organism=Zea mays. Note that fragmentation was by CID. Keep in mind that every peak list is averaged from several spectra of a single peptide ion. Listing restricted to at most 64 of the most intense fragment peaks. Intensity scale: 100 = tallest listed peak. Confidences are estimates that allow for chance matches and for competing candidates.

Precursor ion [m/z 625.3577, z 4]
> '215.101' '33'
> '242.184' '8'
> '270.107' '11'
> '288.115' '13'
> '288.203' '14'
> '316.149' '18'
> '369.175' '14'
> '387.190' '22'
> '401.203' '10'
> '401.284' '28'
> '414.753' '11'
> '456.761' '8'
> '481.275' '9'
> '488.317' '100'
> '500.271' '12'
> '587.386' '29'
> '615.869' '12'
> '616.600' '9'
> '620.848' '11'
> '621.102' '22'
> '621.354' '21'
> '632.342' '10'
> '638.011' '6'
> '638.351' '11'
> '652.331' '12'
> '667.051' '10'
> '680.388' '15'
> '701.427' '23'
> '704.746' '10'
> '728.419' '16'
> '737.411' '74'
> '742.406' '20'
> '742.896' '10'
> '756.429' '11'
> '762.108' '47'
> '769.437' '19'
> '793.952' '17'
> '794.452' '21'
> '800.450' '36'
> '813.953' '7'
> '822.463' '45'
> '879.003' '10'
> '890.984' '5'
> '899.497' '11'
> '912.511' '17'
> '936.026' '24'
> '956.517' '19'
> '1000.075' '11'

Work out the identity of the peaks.
488.317 y4 | 737.411 y12++ | 762.108 y20+++ | 822.463 y14++ | 800.450 y21+++ | 215.101 b2 | 587.386 y5 | 401.284 y3 | 936.026 y16++ | 701.427 y6 | 621.102 parent-NH3++++ | 387.190 b4 | 621.354 parent-NH3++++ 13C | 794.452 y13++ 13C | 742.406 b7 | 956.517 b17++ | 769.437 b14++ | 316.149 b3 | 912.511 b9 | 793.952 y13++ | 728.419 y19+++ | 680.388 y11++ | 288.203 y2 | 369.175 b4-H2O | 288.115 internal DTA | 615.869 y10++ | 500.271 b5 | 638.351 b17+++ 13C | 899.497 b16++ | 270.107 internal DTA-H2O | 620.848 parent-H2O++++ | 1000.075 y17++ | 704.746 y18+++ | 879.003 y15++ | 667.051 y17+++ | 401.203 internal DTAL | 481.275 y8++ | 456.761 b9++ | 242.184 internal LK | 813.953 y14-NH3++ | 638.011 b17+++ | 890.984 b16-NH3++

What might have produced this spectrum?
1. VDTALKNIGINERLPYNVSLIR 0.99

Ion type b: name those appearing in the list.
b2, b3, b4, b5, b7, b9, b14, b16 and b17.

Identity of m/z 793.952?
The identity of the m/z 793.952 peak is y13++: the last 13 residues (INERLPYNVSLIR), charge 2+.